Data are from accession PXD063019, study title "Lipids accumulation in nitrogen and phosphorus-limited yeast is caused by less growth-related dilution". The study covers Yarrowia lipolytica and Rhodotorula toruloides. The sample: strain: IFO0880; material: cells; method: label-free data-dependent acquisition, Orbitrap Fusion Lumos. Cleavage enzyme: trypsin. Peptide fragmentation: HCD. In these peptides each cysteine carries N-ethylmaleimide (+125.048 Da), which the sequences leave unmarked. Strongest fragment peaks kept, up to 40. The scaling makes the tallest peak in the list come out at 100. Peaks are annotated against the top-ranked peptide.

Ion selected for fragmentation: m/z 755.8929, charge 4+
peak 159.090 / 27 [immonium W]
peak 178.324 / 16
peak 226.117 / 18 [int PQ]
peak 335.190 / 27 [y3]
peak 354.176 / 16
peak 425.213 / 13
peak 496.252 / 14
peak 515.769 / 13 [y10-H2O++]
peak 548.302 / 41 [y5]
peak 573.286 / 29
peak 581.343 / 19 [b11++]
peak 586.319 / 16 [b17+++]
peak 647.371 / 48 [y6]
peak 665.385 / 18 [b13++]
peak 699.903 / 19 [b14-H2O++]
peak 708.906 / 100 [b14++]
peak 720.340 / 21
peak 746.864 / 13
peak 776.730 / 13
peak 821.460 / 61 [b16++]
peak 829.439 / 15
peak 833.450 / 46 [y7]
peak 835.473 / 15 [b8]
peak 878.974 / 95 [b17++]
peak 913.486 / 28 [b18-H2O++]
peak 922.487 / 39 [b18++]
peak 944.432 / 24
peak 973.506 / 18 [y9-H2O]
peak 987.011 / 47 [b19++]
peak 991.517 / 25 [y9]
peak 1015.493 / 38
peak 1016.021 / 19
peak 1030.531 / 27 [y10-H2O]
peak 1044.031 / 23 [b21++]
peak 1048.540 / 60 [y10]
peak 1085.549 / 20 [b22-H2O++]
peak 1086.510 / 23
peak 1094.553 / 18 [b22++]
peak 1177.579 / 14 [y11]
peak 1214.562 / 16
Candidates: {"VGLRPPSQLGRPASPQDSEGGTWVNVTSK": "99%"}
PTMs: none; Chemical formula: C130H210N40O43; Intensity explained: 77%; Backbone bonds with an ion: 14 of 28; Taxon: Rhodotorula toruloides; Observed mass: 3019.542 Da; Order not fixed by the main ion series: V1-Q8, L9-R11, P12-A13, P15-Q16, N25-V26, T27-K29